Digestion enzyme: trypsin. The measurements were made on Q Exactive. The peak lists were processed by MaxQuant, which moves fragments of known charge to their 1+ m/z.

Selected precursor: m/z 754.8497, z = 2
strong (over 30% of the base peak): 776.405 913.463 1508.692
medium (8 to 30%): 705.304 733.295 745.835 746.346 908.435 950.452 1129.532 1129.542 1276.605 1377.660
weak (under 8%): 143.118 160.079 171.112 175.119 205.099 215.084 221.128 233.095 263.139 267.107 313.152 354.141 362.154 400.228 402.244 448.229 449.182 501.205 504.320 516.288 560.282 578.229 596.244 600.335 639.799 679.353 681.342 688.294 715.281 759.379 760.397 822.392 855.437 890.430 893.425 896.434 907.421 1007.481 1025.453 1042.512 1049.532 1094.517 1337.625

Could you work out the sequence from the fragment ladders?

Precursor at m/z 754.8497 and 2+, hence neutral mass 1507.685 Da.

y series read C-terminus first; origin at water plus a proton (19.018):
y1 175.119: +156.101 = R
y3 402.244: +227.125 = a gap (could be A + R, or L/I + N, or Q + V, in either order)
y4 516.288: +114.044 = N
y5 679.353: +163.065 = Y
y6 776.405: +97.052 = P
y7 913.463: +137.058 = H
y8 1042.512: +129.049 = E
y9 1129.542: +87.030 = S
y10 1276.605: +147.063 = F
y11 1377.660: +101.055 = T
Difference between MH+ and the last y ion: 131.03 = M

b series read N-terminus first; origin at a proton (1.007):
b2 233.095: +232.088 = a gap (could be M + T, in either order)
b? 733.295: +500.200 = a gap (residues unknown)

Sequence with mass gaps: MTFSEHPYN[227.125 Da]R.

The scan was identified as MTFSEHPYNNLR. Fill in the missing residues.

NL accounts for the 227.125 gap (calc. 227.127).
Whole peptide: calculated 1507.688 Da, measured 1507.685.

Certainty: 99%
Identified fragments:
- 776.405: y6
- 1508.692: parent
- 913.463: y7
- 1276.605: y10
- 733.295: b6
- 1377.660: y11
- 705.304: a6
- 1129.542: y9
- 175.119: y1
- 1042.512: y8
- 233.095: b2
- 362.154: b3-H2O
- 205.099: a2
- 578.229: b5-H2O
- 215.084: b2-H2O
- 679.353: y5
- 354.141: internal SEH
- 759.379: y6-NH3
- 267.107: internal EH
- 449.182: b4-H2O
- 896.434: y7-NH3
- 516.288: y4
- 715.281: b6-H2O
- 402.244: y3